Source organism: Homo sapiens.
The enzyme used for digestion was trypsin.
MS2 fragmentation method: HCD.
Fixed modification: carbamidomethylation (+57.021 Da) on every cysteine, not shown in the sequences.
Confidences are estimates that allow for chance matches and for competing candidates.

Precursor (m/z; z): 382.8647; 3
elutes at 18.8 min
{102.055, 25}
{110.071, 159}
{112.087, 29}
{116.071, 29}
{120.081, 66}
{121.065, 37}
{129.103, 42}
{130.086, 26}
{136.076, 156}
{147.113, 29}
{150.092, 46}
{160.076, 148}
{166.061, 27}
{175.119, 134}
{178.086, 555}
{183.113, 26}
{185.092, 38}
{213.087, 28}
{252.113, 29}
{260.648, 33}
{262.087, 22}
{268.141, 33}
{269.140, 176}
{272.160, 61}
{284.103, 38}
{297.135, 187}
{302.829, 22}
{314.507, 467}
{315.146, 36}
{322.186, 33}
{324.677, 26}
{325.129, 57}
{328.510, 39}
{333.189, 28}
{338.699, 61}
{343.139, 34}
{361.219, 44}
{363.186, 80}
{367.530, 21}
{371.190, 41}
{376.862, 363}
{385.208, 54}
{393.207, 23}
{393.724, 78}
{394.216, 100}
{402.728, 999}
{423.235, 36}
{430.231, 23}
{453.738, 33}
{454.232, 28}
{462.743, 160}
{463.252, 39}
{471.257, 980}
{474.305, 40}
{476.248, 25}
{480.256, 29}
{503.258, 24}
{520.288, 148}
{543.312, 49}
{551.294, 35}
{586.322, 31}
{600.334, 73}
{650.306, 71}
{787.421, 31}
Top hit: (+42.01)-YHQRPTFR 99%
Elemental formula: C52H75N17O13 | Share of listed intensity explained: 71% | From protein: Filamin-B (FLNB, O75369) | Position in protein: 66-73 | Residues the ladder does not order: none
Peak labels: 110.071: imm(H) | 112.087: imm(R-NH3) | 120.081: imm(F) | 136.076: imm(Y) | 175.119: y1 | 178.086: a1 | 260.648: y4^2+ | 314.507: y7^3+ | 315.146: a2 | 322.186: y2 | 325.129: b2-H2O | 338.699: y5^2+ | 343.139: b2 | 376.862: p-H2O^3+ | 393.724: y6-H2O^2+ | 394.216: y6-NH3^2+ | 402.728: y6^2+ | 423.235: y3 | 462.743: y7-NH3^2+ | 471.257: y7^2+ | 503.258: y4-NH3 | 520.288: y4 | 787.421: y6-NH3